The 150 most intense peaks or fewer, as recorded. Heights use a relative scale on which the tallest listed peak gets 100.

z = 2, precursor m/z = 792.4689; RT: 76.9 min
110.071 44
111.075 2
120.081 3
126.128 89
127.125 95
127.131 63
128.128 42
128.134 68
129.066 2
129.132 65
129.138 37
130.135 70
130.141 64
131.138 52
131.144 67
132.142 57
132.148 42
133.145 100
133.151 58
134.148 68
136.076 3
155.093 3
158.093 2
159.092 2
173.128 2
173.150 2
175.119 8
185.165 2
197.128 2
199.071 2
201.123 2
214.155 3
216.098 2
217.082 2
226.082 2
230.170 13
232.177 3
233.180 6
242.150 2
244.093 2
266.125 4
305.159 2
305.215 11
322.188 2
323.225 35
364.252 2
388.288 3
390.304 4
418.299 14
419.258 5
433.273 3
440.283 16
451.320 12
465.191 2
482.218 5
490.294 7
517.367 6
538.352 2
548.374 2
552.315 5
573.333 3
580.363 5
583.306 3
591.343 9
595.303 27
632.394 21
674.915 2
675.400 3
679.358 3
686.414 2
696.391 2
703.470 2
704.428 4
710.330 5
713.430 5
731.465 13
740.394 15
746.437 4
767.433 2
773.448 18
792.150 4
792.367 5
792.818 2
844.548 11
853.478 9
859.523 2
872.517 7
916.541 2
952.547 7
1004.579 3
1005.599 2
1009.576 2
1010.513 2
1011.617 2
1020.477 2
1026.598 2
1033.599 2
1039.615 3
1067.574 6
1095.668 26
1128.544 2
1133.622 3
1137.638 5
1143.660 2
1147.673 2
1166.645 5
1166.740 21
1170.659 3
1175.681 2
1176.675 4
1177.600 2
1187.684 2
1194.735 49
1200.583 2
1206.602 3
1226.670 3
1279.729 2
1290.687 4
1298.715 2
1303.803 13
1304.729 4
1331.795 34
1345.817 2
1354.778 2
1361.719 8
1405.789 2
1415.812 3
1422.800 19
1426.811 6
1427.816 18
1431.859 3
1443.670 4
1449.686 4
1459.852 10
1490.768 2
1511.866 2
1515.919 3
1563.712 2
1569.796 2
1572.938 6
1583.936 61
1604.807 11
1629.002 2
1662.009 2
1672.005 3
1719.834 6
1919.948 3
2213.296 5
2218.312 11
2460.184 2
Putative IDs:
1. [+304.2071]-LVDVIC[+57.0215]EK[+304.2071] - 0.99
Calculated monoisotopic mass: 1582.9250 Da
Mass error: -1.1 ppm
Matched intensity: 65%
Bonds covered: 7 of 7
Protein match: Ras-related protein Rab-3A (Rab3a, P63012)
Observed mass: 1582.923 Da
Order not fixed by the main ion series: none
Identified fragments: [(133.145, "tag reporter"), (127.125, "tag reporter"), (126.128, "tag reporter"), (130.135, "tag reporter"), (128.134, "tag reporter"), (134.148, "tag reporter"), (131.144, "tag reporter"), (129.132, "tag reporter"), (130.141, "tag reporter"), (127.131, "tag reporter"), (1583.936, "precursor"), (133.151, "tag reporter"), (132.142, "tag reporter"), (131.138, "tag reporter"), (128.128, "tag reporter"), (132.148, "tag reporter"), (129.138, "tag reporter"), (632.394, "b_3"), (740.394, "y_3"), (418.299, "b_1"), (731.465, "b_4"), (451.320, "y_1"), (305.215, "intact tag"), (844.548, "b_5"), (853.478, "y_4"), (952.547, "y_5"), (517.367, "b_2"), (1067.574, "y_6"), (1166.645, "y_7"), (580.363, "y_2"), (390.304, "a_1"), (1004.579, "b_6"), (1133.622, "b_7"), (703.470, "a_4")]

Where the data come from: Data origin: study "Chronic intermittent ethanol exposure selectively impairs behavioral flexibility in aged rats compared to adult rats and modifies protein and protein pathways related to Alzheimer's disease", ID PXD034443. The sample originates from Rattus norvegicus. Recorded for this sample: material: hippocampus; time: young adult (8 weeks old at start); tmt mix: ethanol gavage and water gavage rats; fraction: 10. enzyme=trypsin. Acquisition was done on Q Exactive HF.